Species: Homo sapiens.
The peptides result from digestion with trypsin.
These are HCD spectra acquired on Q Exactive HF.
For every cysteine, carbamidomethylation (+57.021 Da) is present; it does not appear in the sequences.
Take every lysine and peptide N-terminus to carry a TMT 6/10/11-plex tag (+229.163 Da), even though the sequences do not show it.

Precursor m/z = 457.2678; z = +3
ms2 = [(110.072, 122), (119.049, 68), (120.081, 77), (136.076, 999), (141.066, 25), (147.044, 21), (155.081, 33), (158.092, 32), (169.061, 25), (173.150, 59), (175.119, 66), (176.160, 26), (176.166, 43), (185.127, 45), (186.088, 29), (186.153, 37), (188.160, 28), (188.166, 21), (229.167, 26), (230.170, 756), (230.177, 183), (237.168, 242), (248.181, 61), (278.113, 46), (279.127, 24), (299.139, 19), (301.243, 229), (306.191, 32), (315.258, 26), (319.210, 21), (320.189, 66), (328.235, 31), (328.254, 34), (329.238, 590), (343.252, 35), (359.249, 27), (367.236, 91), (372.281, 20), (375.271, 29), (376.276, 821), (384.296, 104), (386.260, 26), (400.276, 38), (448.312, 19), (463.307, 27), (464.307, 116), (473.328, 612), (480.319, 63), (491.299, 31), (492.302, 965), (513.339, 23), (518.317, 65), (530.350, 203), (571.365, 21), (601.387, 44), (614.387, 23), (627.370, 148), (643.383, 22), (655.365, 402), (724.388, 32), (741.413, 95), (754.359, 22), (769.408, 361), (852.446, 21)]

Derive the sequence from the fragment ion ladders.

The precursor at m/z 457.2678, charge 3+, has a neutral mass of 1368.782 Da.

y ladder from the C-terminus, baseline water + proton = 19.018:
y1 376.276: +357.258 = K(+229.16)
y2 473.328: +97.052 = P
y3 530.350: +57.022 = G
y4 601.387: +71.037 = A
The whole peptide (MH+) lies 768.40 above the last y ion, matching an unassigned stretch

We read the b series from the N-terminus, starting from a proton (1.007):
b1 329.238: +328.231 = V with the terminal +229.16
b2 492.302: +163.064 = Y
b3 655.365: +163.063 = Y
b4 769.408: +114.043 = N

For the matched peptide, VYYNAGPK, the calculated mass is 1368.781 Da.

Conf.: secure
Annotated peaks: 376.276: y1 +K, 473.328: y2 +P, 237.168: y2++, 530.350: y3 +G, 601.387: y4 +A, 329.238: b1 +V, 492.302: b2 +Y, 655.365: b3 +Y, 769.408: b4 +N, 359.249: y1-NH3, 301.243: a1, 464.307: a2, 627.370: a3, 741.413: a4, 155.081: GP internal, 158.092: NA-CO internal, 186.088: NA internal, 278.113: YN internal, 136.076: immonium Y, 230.170: intact tag